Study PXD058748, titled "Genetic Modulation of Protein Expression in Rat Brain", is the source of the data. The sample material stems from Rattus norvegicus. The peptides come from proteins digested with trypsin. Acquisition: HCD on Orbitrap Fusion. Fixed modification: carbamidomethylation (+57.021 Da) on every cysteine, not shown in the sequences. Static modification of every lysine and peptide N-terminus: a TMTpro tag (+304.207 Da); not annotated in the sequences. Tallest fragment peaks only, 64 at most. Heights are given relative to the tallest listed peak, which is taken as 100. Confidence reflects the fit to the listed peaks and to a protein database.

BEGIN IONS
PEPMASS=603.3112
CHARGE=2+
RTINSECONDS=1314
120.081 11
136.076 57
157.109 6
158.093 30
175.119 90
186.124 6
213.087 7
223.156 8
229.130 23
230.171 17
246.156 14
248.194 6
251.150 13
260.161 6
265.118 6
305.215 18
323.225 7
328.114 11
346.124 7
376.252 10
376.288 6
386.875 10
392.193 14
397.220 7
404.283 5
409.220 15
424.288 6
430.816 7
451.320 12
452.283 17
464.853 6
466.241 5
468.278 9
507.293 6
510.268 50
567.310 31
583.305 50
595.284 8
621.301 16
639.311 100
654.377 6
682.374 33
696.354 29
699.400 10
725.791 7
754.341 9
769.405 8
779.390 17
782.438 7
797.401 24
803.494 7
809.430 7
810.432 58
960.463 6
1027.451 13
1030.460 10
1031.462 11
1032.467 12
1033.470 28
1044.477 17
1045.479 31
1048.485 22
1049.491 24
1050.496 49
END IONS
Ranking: {"FDETYAR": "99%"}
Share of listed intensity explained: 52%; Cleavages seen: 6 of 6; Species: Rattus norvegicus; Stretches of unproven order: none
Peak annotations:
y5: 639.311
y1: 175.119
imm. Y: 136.076
y4: 510.268
b2: 567.310
y1-NH3: 158.093
b3: 696.354
b4: 797.401
y2-NH3: 229.130
whole tag: 305.215
b4-H2O: 779.390
b1: 452.283
y5-H2O: 621.301
y3: 409.220
y2: 246.156
y3-NH3: 392.193
imm. F: 120.081
internal-DET-H2O: 328.114
y6: 754.341
a4: 769.405
internal-DET: 346.124
a1: 424.288
internal-TY: 265.118
y1-H2O: 157.109
b5: 960.463